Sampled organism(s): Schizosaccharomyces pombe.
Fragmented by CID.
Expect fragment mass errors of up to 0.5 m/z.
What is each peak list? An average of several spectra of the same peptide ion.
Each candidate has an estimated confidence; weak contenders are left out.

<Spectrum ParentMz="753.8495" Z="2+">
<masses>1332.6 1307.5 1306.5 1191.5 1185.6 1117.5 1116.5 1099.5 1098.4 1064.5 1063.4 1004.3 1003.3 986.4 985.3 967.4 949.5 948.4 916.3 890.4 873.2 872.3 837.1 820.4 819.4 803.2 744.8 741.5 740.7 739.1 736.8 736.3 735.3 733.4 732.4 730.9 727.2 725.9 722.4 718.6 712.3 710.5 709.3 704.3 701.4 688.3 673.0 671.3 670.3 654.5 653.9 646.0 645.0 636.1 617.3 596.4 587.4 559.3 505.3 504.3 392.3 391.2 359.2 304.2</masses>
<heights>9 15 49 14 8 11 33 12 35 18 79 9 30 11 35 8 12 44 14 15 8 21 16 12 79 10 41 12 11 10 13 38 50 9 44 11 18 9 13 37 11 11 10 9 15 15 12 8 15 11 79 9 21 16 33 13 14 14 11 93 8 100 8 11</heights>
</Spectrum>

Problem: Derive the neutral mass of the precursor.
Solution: 1505.684 Da, which is the difference m/z − 1.00728 multiplied by 2.

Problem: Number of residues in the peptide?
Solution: Length: 13 residues.

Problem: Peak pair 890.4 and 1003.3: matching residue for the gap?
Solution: Measured gap 112.9 versus residue mass 113.1: a match to leucine or isoleucine (L/I).

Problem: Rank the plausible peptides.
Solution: SIDQDESDILSER - confident

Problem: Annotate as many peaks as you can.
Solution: y2 at 304.2; y3 at 391.2; y4 at 504.3; y5 at 617.3; y6 at 732.4; y7 at 819.4; y8 at 948.4; y9 at 1063.4; y10 at 1191.5; y10^2 at 596.4; y11 at 1306.5; y11^2 at 653.9; y12^2 at 710.5; b5 at 559.3; b6 at 688.3; b8 at 890.4; b9 at 1003.3; b10 at 1116.5; b12 at 1332.6; b6-H2O at 670.3; b8-H2O at 872.3; b11-H2O at 1185.6; prec-H2O^2 at 744.8; y3 isotope at 392.3; y4 isotope at 505.3; b6-H2O isotope at 671.3; y6 isotope at 733.4; y7 isotope at 820.4; b8-H2O isotope at 873.2; y8 isotope at 949.5; b9 isotope at 1004.3; y9 isotope at 1064.5; b10 isotope at 1117.5; y11 isotope at 1307.5

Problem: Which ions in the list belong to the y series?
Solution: y2, y3, y4, y5, y6, y7, y8, y9, y10, y11 and y12.

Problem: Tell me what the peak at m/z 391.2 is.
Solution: Peak at m/z 391.2, assigned y3: the last 3 residues (SER), charge 1+.

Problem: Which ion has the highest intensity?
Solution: Ion: y3. m/z: 391.2. Corresponds to the last 3 residues (SER), charge 1+.

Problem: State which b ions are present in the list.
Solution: b5, b6, b8, b9, b10 and b12.